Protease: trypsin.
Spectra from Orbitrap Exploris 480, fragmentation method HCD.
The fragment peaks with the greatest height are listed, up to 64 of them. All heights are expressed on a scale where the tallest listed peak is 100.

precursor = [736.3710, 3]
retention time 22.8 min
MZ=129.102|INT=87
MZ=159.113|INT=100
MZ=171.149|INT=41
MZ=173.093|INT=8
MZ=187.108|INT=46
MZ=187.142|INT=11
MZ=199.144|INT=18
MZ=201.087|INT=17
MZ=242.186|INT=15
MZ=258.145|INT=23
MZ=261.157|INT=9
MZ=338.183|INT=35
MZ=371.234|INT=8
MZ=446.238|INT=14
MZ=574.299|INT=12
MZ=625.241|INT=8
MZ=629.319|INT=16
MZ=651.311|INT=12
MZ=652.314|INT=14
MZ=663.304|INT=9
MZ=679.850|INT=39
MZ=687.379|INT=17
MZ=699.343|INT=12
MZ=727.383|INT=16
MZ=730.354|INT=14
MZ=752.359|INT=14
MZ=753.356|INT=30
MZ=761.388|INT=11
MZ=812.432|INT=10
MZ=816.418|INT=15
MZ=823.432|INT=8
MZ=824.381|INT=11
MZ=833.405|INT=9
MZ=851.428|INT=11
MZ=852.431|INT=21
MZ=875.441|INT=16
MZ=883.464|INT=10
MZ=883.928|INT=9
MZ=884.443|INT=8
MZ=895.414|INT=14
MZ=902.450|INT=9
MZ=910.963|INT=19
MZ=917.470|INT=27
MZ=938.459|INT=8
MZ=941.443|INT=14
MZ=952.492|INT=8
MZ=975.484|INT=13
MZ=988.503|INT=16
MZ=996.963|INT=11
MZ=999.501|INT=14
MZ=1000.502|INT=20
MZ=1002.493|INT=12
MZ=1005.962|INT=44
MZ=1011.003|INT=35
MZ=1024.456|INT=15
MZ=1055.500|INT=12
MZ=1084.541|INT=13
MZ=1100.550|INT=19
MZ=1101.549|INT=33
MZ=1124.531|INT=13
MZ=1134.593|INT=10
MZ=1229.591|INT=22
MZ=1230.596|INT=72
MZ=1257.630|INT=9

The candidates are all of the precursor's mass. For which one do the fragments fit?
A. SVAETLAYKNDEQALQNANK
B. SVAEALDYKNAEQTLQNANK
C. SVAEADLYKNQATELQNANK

It's C: SVAEADLYKNQATELQNANK. Count the b and y ions that match: 10 for A, 14 for B and 17 for C.

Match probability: 99%
Marked peaks: 129.102 y(1)-H2O; 159.113 a(2); 173.093 int(AT); 187.108 b(2); 201.087 int(AE); 258.145 b(3); 261.157 y(2); 446.238 y(4); 574.299 y(5); 679.850 y(12)(2+); 687.379 y(6); 752.359 b(14)-NH3(2+); 761.388 y(13)(2+); 816.418 y(7); 875.441 y(15)(2+); 902.450 y(16)-NH3(2+); 910.963 y(16)(2+); 917.470 y(8); 938.459 b(17)(2+); 975.484 y(17)(2+); 988.503 y(9); 1002.493 y(18)-NH3(2+); 1011.003 y(18)(2+); 1230.596 y(11)